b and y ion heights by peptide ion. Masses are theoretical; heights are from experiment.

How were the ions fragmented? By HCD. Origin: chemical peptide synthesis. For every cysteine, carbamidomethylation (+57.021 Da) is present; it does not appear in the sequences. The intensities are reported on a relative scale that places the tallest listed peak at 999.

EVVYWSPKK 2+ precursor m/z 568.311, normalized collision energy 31
808.4352 (rel. 999) "y6", 907.5036 (rel. 827) "y7",
645.3719 (rel. 681) "y5", 229.1183 (rel. 556) "b2",
459.2926 (rel. 553) "y4", 372.2605 (rel. 517) "y3",
328.1867 (rel. 158) "b3", 454.2554 (rel. 133) "y7^2",
404.7213 (rel. 122) "y6^2", 147.1128 (rel. 79) "y1",
275.2078 (rel. 62) "y2", 491.2500 (rel. 25) "b4",
1006.5720 (rel. 16) "y8", 677.3293 (rel. 9) "b5",
503.7896 (rel. 8) "y8^2"

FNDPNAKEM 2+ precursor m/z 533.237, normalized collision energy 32
689.3287 (rel. 999) "y6", 262.1186 (rel. 540) "b2",
407.1959 (rel. 363) "y3", 377.1456 (rel. 363) "b3",
150.0583 (rel. 259) "y1", 804.3557 (rel. 248) "y7",
478.2330 (rel. 165) "y4", 918.3986 (rel. 163) "y8",
345.1680 (rel. 155) "y6^2", 592.2759 (rel. 140) "y5",
659.2784 (rel. 64) "b6", 279.1009 (rel. 44) "y2",
916.4159 (rel. 44) "b8", 474.1983 (rel. 34) "b4",
588.2413 (rel. 32) "b5", 402.6815 (rel. 29) "y7^2"

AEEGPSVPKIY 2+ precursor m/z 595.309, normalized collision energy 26
520.3130 (rel. 999) "y4", 201.0870 (rel. 456) "b2",
860.4876 (rel. 350) "y8", 803.4662 (rel. 318) "y7",
989.5302 (rel. 207) "y9", 402.2367 (rel. 186) "y7^2",
670.3043 (rel. 169) "b7", 495.2687 (rel. 135) "y9^2",
330.1296 (rel. 128) "b3", 182.0812 (rel. 117) "y1",
387.1510 (rel. 92) "b4", 1008.5360 (rel. 80) "b10",
295.1652 (rel. 79) "y2", 619.3813 (rel. 71) "y5",
423.2602 (rel. 49) "y3", 430.7475 (rel. 42) "y8^2",
706.4134 (rel. 40) "y6", 504.7717 (rel. 40) "b10^2",
895.4520 (rel. 37) "b9", 559.7900 (rel. 25) "y10^2",
571.2358 (rel. 25) "b6", 448.2296 (rel. 14) "b9^2",
484.2038 (rel. 10) "b5", 767.3570 (rel. 9) "b8",
1118.5729 (rel. 4) "y10"

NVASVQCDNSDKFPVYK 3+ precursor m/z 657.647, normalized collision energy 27
879.4118 (rel. 999) "y15^2", 843.8932 (rel. 371) "y14^2",
214.1186 (rel. 352) "b2", 750.8430 (rel. 190) "y12^2",
800.3772 (rel. 156) "y13^2", 285.1557 (rel. 94) "b3",
147.1128 (rel. 86) "y1", 686.8137 (rel. 77) "y11^2",
310.1761 (rel. 55) "y2", 1372.6201 (rel. 41) "y11",
372.1878 (rel. 39) "b4", 1212.5895 (rel. 26) "y10",
492.2635 (rel. 25) "y8^2", 653.3657 (rel. 25) "y5"

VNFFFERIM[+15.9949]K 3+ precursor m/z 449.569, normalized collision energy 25
567.2943 (rel. 999) "y8^2", 624.3157 (rel. 820) "y9^2",
493.7600 (rel. 361) "y7^2", 839.4444 (rel. 287) "y6",
420.2258 (rel. 249) "y6^2", 214.1186 (rel. 249) "b2",
986.5128 (rel. 145) "y7", 692.3760 (rel. 81) "y5",
147.1128 (rel. 68) "y1", 563.3334 (rel. 42) "y4",
294.1482 (rel. 34) "y2", 407.2323 (rel. 28) "y3",
346.6916 (rel. 22) "y5^2", 361.1870 (rel. 21) "b3"

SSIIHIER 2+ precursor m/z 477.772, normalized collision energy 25
554.3045 (rel. 999) "y4", 667.3886 (rel. 627) "y5",
390.7400 (rel. 375) "y6^2", 334.1979 (rel. 368) "y5^2",
288.1554 (rel. 346) "b3", 417.2456 (rel. 285) "y3",
277.6559 (rel. 267) "y4^2", 434.2560 (rel. 194) "y7^2",
780.4727 (rel. 124) "y6", 175.0713 (rel. 103) "b2",
538.2984 (rel. 102) "b5", 175.1190 (rel. 97) "y1",
304.1616 (rel. 90) "y2", 401.2395 (rel. 77) "b4",
651.3824 (rel. 43) "b6", 867.5047 (rel. 11) "y7"

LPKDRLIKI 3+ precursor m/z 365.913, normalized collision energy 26
491.8240 (rel. 999) "y8^2", 443.2976 (rel. 179) "y7^2",
723.4512 (rel. 159) "b6", 132.1019 (rel. 91) "y1",
482.8188 (rel. 72) "b8^2", 260.1969 (rel. 69) "y2",
757.4930 (rel. 65) "y6", 362.2292 (rel. 43) "b6^2",
885.5880 (rel. 39) "y7", 379.2502 (rel. 26) "y6^2",
610.3671 (rel. 24) "b5", 642.4661 (rel. 20) "y5",
211.1441 (rel. 20) "b2", 418.7713 (rel. 12) "b7^2"

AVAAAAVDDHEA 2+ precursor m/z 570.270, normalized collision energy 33
171.1128 (rel. 999) "b2", 242.1499 (rel. 857) "b3",
969.4272 (rel. 366) "y10", 827.3530 (rel. 361) "y8",
756.3159 (rel. 356) "y7", 356.1565 (rel. 323) "y3",
313.1870 (rel. 320) "b4", 685.2787 (rel. 289) "y6",
586.2103 (rel. 282) "y5", 898.3901 (rel. 219) "y9",
471.1834 (rel. 195) "y4", 384.2242 (rel. 160) "b5",
455.2613 (rel. 55) "b6", 414.1801 (rel. 21) "y8^2",
343.1430 (rel. 17) "y6^2", 378.6616 (rel. 12) "y7^2",
219.0975 (rel. 9) "y2", 449.6987 (rel. 6) "y9^2",
485.2173 (rel. 4) "y10^2", 1068.4956 (rel. 4) "y11",
554.3297 (rel. 3) "b7"

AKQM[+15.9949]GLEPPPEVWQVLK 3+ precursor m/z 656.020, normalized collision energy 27
596.8398 (rel. 999) "y10^2", 774.3815 (rel. 410) "b7",
998.5670 (rel. 391) "y8", 548.3135 (rel. 360) "y9^2",
436.2207 (rel. 190) "b8^2", 1095.6198 (rel. 169) "y9",
645.3389 (rel. 94) "b6", 484.7471 (rel. 85) "b9^2",
871.4342 (rel. 69) "b8", 1192.6725 (rel. 63) "y10",
673.4032 (rel. 63) "y5", 499.7871 (rel. 56) "y8^2",
772.4716 (rel. 56) "y6", 901.5142 (rel. 46) "y7",
387.6944 (rel. 39) "b7^2", 147.1128 (rel. 33) "y1",
200.1394 (rel. 28) "b2", 260.1969 (rel. 24) "y2",
475.2333 (rel. 22) "b4", 487.3239 (rel. 22) "y4",
532.2548 (rel. 18) "b5", 533.2735 (rel. 15) "b10^2",
804.3979 (rel. 8) "b14^2", 323.1731 (rel. 7) "b6^2",
359.2653 (rel. 7) "y3", 853.9322 (rel. 6) "b15^2",
740.3687 (rel. 5) "b13^2"

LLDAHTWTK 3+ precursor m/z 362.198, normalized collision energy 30
336.6768 (rel. 999) "y5^2", 147.1128 (rel. 906) "y1",
429.7089 (rel. 891) "y7^2", 372.1954 (rel. 855) "y6^2",
535.2875 (rel. 836) "y4", 248.1605 (rel. 647) "y2",
486.2509 (rel. 541) "y8^2", 434.2398 (rel. 461) "y3",
858.4105 (rel. 454) "y7", 672.3464 (rel. 403) "y5",
743.3835 (rel. 382) "y6", 227.1754 (rel. 154) "b2"